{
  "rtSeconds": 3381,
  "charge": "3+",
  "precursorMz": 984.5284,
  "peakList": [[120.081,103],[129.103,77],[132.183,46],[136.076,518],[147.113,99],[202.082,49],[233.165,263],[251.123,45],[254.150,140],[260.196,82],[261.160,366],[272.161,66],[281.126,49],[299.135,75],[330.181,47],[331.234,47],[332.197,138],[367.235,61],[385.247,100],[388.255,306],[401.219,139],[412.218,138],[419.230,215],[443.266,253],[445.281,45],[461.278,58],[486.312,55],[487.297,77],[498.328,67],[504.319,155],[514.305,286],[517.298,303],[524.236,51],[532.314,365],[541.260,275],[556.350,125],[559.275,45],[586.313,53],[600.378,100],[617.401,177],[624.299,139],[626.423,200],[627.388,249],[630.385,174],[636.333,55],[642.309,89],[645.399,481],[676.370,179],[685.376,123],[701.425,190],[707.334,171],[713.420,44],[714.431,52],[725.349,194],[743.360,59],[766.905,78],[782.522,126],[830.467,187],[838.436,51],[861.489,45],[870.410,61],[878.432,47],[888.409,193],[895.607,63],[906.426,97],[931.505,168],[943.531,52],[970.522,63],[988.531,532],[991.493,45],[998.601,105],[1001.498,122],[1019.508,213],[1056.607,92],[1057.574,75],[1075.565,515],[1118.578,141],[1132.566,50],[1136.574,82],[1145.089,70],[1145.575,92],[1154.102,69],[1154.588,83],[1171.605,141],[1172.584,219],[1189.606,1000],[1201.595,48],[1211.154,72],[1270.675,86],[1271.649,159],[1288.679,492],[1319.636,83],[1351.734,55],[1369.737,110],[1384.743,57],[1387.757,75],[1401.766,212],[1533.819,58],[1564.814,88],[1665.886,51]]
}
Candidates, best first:
#1 FLASLLPSNLETTYLVNSGTEAIEGALK	99%
Elemental formula: C133H215N31O44; Mass error: +3.2 ppm; Matched intensity: 71%; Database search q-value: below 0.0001; Taxon: Cellulophaga lytica; Neutral mass: 2950.563 Da
Ions assigned: 120.081 = F immonium | 129.103 = y1-H2O | 136.076 = Y immonium | 147.113 = y1 | 202.082 = internal SN | 233.165 = a2 | 254.150 = internal LAS-H2O | 260.196 = y2 | 261.160 = b2 | 272.161 = internal LAS | 281.126 = internal PSN-H2O | 299.135 = internal PSN | 331.234 = y3 | 332.197 = b3 | 385.247 = internal LASL | 388.255 = y4 | 401.219 = b4-H2O | 412.218 = internal LPSN | 419.230 = b4 | 504.319 = a5 | 514.305 = b5-H2O | 517.298 = y5 | 532.314 = b5 | 541.260 = internal PSNLE | 586.313 = y12-H2O^2 | 617.401 = a6 | 627.388 = b6-H2O | 630.385 = y6 | 636.333 = y13-NH3^2 | 642.309 = internal PSNLET | 645.399 = b6 | 701.425 = y7 | 830.467 = y8 | 931.505 = y9 | 943.531 = b9 | 970.522 = y10-H2O | 988.531 = y10 | 1056.607 = b10 | 1075.565 = y11 | 1145.089 = y22-H2O^2 | 1145.575 = y22-NH3^2 | 1154.102 = y22^2 | 1171.605 = y12-H2O | 1172.584 = y12-NH3 | 1189.606 = y12 | 1270.675 = y13-H2O | 1271.649 = y13-NH3 | 1288.679 = y13 | 1369.737 = b13-H2O | 1384.743 = y14-NH3 | 1387.757 = b13 | 1401.766 = y14 | 1564.814 = y15 | 1665.886 = y16

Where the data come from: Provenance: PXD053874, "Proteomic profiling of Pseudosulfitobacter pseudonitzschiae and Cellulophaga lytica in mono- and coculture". The study's record names Cellulophaga lytica and Pseudosulfitobacter pseudonitzschiae. The sample: material: cells from agar colonies; medium: RMAR agar (1.2% agar). The enzyme used for digestion was trypsin. Spectra were acquired by HCD fragmentation; the instrument was Orbitrap Exploris 480.